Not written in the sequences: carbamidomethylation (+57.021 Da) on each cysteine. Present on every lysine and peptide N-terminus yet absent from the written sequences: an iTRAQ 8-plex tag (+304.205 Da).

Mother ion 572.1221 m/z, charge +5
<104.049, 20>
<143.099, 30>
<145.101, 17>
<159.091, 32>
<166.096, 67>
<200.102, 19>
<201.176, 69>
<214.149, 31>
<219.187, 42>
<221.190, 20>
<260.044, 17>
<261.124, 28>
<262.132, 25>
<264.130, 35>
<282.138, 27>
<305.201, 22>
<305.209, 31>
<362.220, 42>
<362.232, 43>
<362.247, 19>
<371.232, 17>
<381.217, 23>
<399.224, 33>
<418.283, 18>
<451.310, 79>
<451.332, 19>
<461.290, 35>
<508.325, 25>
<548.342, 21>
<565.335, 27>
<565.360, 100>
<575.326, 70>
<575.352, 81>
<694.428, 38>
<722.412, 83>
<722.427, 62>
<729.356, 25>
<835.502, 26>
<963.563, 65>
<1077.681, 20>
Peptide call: GVNFIQIPTTVMAQVDSSVGGK
Match probability: 90%
Mods: only the fixed ones | Theoretical neutral mass: 2855.5676 Da | Error: +2.3 ppm | Intensity explained: 35% | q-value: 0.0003 | Protein's organism: Arachis hypogaea | Observed mass: 2855.574 Da
Labelled peaks:
451.310 → y1
565.360 → y3
362.232 → b1
575.352 → b3
722.412 → b4
835.502 → b5
963.563 → b6
548.342 → y3-NH3
399.224 → internal PTTV

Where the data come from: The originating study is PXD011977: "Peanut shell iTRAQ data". In terms of species, the sample is from Arachis hypogaea. Sample conditions: run type: fraction series; material: shell; extract: high-pH reversed-phase peptide fraction; itraq channels: mixed treatment conditions. The sample was digested using trypsin. Spectra from TripleTOF 5600.